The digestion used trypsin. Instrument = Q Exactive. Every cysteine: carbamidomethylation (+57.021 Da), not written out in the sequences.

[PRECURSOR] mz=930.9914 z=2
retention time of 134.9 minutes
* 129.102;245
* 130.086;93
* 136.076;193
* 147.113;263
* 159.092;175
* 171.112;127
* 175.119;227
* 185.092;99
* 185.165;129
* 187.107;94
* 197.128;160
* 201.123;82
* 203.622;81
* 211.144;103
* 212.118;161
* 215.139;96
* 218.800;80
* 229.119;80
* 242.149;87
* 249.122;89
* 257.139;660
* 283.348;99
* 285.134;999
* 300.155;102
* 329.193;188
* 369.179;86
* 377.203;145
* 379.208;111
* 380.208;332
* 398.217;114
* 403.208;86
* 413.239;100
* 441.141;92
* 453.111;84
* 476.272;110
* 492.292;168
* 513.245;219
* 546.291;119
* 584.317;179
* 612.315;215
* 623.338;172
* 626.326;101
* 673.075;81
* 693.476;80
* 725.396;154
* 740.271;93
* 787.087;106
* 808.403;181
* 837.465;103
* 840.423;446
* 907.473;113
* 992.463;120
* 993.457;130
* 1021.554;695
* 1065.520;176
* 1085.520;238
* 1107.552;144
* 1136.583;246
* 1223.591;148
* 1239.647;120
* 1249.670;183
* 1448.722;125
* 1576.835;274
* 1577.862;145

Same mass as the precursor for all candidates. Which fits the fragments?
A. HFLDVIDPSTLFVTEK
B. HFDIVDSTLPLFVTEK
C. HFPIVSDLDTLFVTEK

It's A: HFLDVIDPSTLFVTEK. Matches among the b and y ions: 15 for A, 9 for B and 7 for C.

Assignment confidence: secure
Annotation: 147.113 = y1, 377.203 = y3, 476.272 = y4, 623.338 = y5, 837.465 = y7, 1021.554 = y9, 1136.583 = y10, 1249.670 = y11, 1576.835 = y14, 285.134 = b2, 398.217 = b3, 513.245 = b4, 612.315 = b5, 725.396 = b6, 840.423 = b7, 129.102 = y1-H2O, 130.086 = y1-NH3, 907.473 = y8-NH3, 380.208 = b3-H2O, 1107.552 = b10-H2O, 257.139 = a2, 584.317 = a5, 185.092 = internal PS, 197.128 = internal TL-H2O, 201.123 = internal VT, 215.139 = internal TL, 229.119 = internal LD, 546.291 = internal PSTLF